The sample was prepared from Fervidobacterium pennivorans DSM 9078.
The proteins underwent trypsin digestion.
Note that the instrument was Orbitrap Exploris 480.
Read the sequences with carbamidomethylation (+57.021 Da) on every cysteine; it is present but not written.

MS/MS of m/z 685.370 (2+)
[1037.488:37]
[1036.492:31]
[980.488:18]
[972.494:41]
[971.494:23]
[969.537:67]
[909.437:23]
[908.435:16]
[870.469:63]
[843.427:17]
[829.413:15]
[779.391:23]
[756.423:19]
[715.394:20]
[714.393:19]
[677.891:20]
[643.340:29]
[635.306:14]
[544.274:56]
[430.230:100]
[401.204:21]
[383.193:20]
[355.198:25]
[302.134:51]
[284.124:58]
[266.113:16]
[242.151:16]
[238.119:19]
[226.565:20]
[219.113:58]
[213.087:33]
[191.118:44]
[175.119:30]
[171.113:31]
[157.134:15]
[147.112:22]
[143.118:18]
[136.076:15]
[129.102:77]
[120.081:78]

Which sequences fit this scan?
- ETAVVNLVNPGEK - firm

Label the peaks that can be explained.
y(1)-H2O	129.102
int. AV-CO	143.118
y(1)	147.112
int. AV	171.113
b(2)-H2O	213.087
b(3)-H2O	284.124
b(3)	302.134
b(4)-H2O	383.193
b(4)	401.204
y(4)	430.230
y(5)	544.274
y(6)	643.340
y(7)	756.423
y(8)	870.469
y(9)	969.537

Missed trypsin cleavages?
None were missed.

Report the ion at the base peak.
For m/z 430.230, the assignment is y(4): the last 4 residues (PGEK), charge 1+.

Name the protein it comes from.
Serine-pyruvate aminotransferase/archaeal aspartate aminotransferase (Ferpe_0342, H9UAE0), residues 68 to 80.